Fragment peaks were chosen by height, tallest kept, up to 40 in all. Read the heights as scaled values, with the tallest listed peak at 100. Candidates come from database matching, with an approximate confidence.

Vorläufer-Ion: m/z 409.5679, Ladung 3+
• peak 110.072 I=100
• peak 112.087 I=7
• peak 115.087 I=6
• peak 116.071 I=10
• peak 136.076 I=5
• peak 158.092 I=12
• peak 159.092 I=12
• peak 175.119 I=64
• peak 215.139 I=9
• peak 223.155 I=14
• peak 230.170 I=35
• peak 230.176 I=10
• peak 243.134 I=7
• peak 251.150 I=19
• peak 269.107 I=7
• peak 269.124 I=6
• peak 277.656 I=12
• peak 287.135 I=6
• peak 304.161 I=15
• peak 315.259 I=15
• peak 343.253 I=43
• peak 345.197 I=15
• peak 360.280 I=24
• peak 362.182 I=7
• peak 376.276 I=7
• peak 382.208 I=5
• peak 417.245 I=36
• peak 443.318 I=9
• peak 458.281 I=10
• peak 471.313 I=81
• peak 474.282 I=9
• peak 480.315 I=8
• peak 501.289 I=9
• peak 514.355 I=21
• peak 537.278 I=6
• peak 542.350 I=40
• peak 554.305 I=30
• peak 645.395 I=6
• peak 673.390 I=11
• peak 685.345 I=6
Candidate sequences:
* [+229.1629]-LQAMHLER (confidence 99%)
Modifications: a TMT 6/10/11-plex tag on the N-terminus
Elemental formula: C50[13C]4H92N15[15N]O14S
Precursor mass error: +1.2 ppm
Intensity explained: 81%
Organism: Homo sapiens
Observed mass: 1225.682 Da
Explained peaks: 110.072 [Imm-H], 112.087 [Imm-R-NH3], 158.092 [y1-NH3], 175.119 [y1], 215.139 [int(LE-CO)], 223.155 [int(HL-CO)], 230.170 [tag ion], 243.134 [int(LE)], 251.150 [int(HL)], 269.107 [int(MH)], 277.656 [y4++], 287.135 [y2-NH3], 304.161 [y2], 315.259 [a1], 343.253 [b1], 417.245 [y3], 443.318 [a2], 471.313 [b2], 514.355 [a3], 537.278 [y4-NH3], 542.350 [b3], 554.305 [y4], 645.395 [a4], 673.390 [b4], 685.345 [y5]

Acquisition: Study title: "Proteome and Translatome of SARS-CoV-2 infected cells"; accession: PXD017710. The analysed material came from Homo sapiens. Experimental condition: run type: fraction series; material: cells; fraction: 4. The proteins underwent trypsin digestion. These are HCD spectra acquired on Q Exactive HF.